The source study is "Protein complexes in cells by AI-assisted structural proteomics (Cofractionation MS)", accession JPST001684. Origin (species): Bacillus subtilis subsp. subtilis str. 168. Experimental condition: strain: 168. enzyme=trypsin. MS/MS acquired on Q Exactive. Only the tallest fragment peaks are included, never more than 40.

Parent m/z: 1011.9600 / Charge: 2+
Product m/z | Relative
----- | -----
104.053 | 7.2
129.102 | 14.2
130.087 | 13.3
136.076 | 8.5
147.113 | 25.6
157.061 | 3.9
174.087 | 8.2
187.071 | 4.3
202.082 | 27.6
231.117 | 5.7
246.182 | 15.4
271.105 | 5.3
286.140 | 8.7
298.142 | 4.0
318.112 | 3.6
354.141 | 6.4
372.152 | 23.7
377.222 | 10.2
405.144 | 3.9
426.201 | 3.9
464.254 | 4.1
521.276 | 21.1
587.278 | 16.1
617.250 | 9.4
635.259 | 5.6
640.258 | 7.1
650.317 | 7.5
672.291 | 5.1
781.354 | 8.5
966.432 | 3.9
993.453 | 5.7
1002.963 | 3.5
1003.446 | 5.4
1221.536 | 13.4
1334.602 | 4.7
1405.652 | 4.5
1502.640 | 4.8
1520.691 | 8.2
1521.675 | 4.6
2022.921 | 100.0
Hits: no peptide assigned
Measured neutral mass: 2021.905 Da